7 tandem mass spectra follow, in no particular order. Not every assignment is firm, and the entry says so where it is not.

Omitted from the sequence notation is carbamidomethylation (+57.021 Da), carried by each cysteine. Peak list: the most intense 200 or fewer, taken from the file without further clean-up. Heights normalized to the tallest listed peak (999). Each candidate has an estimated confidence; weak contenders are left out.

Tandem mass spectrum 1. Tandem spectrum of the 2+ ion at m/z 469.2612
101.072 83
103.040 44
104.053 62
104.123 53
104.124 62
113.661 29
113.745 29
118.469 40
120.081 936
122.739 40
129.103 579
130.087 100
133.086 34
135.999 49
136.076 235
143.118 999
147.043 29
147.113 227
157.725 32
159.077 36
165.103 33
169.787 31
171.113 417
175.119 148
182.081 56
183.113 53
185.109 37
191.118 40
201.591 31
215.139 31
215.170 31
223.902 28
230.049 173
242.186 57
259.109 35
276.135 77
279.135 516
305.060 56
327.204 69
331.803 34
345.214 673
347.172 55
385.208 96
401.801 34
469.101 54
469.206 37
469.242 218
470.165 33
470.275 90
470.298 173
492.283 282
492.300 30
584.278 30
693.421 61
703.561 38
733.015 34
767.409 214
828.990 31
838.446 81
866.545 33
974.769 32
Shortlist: {"VAFQFPTK": 0.80}
Marked peaks: 101.072 imm. Q; 120.081 imm. F; 129.103 y1-H2O; 130.087 y1-NH3; 143.118 a2; 147.113 y1; 171.113 b2; 276.135 internal FQ; 327.204 y3-H2O; 345.214 y3; 347.172 internal AFQ; 492.283 y4; 767.409 y6; 838.446 y7

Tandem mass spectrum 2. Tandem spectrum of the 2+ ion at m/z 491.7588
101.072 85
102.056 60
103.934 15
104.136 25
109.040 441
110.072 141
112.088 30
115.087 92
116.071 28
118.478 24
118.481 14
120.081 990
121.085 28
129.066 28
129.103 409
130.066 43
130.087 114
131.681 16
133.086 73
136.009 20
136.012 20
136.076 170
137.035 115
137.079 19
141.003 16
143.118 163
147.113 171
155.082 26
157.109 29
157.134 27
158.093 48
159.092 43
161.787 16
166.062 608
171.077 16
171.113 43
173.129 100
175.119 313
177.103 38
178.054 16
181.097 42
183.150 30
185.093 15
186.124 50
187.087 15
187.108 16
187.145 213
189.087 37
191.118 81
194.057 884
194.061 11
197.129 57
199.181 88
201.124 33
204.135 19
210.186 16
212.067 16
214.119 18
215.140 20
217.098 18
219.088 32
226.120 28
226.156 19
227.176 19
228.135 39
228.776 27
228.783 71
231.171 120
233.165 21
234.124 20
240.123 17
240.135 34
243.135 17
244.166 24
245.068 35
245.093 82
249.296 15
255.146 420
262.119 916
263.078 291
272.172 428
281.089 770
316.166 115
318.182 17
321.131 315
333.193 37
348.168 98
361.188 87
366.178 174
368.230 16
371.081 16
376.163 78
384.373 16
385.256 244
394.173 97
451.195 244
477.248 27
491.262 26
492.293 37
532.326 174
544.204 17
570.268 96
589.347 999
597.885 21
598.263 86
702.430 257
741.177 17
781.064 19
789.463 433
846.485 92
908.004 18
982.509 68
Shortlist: unidentified

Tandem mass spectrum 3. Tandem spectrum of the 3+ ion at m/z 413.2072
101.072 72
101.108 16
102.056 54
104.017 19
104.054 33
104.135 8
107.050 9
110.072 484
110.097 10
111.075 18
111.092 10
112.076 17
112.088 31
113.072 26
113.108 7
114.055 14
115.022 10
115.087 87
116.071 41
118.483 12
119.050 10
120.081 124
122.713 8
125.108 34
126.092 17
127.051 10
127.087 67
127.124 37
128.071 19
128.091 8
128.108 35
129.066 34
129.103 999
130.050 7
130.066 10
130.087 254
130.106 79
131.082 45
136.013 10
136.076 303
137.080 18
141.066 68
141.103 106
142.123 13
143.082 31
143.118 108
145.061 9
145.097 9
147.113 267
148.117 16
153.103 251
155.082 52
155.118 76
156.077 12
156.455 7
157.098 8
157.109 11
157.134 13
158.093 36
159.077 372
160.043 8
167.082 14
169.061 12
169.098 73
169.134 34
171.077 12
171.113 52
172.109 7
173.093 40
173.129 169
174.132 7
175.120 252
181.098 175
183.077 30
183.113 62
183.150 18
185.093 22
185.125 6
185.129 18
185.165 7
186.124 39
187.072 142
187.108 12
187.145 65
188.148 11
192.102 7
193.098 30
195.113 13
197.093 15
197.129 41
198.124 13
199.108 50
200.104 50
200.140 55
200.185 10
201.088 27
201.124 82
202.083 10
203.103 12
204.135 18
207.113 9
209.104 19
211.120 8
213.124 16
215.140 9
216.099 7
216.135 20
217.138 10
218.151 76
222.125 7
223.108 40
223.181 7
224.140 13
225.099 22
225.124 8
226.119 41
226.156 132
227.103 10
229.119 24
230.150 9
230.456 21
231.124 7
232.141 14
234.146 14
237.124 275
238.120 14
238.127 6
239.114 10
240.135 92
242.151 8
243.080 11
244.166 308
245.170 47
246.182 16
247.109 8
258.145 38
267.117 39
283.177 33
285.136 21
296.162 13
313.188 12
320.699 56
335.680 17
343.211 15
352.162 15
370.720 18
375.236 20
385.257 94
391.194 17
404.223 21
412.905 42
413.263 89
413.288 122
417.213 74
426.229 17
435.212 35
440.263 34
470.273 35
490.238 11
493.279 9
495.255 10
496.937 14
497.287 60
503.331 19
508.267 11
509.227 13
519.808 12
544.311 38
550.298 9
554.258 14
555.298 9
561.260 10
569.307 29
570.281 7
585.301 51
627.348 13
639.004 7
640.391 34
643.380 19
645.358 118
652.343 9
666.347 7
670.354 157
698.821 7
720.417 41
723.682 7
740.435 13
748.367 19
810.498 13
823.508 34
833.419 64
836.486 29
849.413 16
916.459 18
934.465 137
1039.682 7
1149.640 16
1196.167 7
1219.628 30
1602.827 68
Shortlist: none found

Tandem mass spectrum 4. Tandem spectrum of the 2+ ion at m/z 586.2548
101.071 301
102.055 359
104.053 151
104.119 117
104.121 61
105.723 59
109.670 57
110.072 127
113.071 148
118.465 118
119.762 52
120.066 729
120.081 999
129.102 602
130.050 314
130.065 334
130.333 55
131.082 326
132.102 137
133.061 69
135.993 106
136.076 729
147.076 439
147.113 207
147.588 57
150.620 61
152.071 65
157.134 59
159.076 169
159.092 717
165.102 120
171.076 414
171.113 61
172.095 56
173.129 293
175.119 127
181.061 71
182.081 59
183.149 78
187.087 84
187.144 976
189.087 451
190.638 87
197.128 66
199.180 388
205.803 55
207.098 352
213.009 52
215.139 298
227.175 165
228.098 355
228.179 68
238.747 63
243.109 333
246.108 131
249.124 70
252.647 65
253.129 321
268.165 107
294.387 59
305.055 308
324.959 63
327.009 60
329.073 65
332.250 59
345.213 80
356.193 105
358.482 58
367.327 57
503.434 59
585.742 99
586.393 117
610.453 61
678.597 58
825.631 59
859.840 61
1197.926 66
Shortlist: unidentified

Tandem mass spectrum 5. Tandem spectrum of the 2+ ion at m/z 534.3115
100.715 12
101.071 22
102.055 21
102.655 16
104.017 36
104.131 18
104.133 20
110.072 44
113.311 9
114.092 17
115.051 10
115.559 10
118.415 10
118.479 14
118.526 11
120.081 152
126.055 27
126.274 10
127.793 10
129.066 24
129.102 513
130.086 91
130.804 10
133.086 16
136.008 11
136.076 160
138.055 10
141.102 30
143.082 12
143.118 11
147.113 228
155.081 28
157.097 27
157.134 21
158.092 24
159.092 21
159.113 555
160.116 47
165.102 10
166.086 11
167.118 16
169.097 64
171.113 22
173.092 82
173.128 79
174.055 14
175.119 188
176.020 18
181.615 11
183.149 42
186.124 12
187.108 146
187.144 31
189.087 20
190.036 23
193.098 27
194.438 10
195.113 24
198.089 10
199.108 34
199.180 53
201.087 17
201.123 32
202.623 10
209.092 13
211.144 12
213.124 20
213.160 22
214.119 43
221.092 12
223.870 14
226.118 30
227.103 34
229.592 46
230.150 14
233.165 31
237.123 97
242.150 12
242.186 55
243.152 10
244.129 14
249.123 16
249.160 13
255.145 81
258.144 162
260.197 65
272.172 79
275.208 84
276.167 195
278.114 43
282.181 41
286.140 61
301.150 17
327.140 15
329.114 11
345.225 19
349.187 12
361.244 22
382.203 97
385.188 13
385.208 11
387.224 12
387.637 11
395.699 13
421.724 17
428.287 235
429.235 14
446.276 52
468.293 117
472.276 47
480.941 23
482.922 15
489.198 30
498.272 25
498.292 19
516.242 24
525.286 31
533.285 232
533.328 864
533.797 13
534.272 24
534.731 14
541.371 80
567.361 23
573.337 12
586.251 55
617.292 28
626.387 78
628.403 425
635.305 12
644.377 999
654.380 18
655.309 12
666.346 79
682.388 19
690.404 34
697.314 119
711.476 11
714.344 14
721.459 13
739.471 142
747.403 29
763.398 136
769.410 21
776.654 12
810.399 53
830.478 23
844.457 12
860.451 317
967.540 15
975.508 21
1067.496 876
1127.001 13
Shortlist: no confident match

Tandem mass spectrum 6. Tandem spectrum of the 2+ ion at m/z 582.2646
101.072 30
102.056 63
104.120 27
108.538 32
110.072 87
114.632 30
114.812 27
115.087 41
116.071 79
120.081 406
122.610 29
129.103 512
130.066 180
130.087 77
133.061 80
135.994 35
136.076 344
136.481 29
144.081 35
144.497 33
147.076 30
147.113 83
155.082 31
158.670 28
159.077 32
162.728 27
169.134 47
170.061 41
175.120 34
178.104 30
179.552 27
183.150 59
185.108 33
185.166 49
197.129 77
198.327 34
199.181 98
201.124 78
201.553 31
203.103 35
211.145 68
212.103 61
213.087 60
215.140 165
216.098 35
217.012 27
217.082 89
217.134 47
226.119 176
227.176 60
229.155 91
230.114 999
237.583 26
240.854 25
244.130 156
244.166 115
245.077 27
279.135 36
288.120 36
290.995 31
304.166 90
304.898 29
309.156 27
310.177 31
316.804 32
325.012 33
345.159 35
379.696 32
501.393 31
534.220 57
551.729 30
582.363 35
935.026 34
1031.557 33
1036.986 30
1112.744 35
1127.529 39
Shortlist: unassigned

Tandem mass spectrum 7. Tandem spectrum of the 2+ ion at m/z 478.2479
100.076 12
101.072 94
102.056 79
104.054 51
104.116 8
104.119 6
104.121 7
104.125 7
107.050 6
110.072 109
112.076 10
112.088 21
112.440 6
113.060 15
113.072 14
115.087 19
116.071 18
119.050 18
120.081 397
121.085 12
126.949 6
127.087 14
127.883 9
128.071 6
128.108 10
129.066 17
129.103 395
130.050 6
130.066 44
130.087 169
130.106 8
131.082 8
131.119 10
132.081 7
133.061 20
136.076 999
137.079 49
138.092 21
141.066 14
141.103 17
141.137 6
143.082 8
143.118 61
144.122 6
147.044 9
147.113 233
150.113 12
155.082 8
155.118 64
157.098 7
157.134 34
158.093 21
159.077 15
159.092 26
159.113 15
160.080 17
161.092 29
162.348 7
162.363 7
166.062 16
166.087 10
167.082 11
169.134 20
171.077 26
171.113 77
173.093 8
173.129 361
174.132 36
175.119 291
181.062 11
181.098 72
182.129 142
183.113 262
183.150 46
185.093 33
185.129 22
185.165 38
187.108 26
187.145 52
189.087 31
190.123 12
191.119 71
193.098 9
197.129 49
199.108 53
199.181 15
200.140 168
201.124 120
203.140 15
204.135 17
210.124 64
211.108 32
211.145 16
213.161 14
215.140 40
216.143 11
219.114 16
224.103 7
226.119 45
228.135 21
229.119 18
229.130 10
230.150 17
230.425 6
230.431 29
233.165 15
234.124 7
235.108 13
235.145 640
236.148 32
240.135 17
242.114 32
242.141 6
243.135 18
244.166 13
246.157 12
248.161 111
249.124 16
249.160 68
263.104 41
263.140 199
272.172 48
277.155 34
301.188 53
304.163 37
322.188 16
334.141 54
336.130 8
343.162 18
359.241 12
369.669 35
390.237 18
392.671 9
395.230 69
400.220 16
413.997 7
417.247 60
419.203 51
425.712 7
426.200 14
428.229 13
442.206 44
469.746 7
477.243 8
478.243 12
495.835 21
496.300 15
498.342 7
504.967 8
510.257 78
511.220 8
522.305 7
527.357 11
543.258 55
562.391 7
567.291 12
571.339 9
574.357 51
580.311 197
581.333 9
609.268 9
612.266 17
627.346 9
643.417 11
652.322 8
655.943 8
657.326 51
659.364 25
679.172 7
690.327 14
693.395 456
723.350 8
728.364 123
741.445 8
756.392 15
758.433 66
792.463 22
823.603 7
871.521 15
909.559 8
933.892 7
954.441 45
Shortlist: {"QVAFDFTK": 0.95}
Mass error: +0.2 ppm; Protein's organism: Mus musculus
Marked peaks: 101.072 a1; 120.081 imm. F; 121.085 imm. F+i; 129.103 y1-H2O; 130.087 y1-NH3; 147.113 y1; 200.140 a2; 210.124 b2-H2O; 211.108 b2-NH3; 228.135 b2; 230.150 y2-H2O; 248.161 y2; 334.141 internal AFD; 395.230 y3; 428.229 b4-H2O; 510.257 y4; 511.220 internal FDFT; 543.258 b5-H2O; 657.326 y5; 690.327 b6-H2O; 728.364 y6

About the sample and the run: This one is from Mus musculus. Peptides were generated by digestion with trypsin. Acquisition was done on Q Exactive HF. Note that fragments of known charge are reported as if singly charged.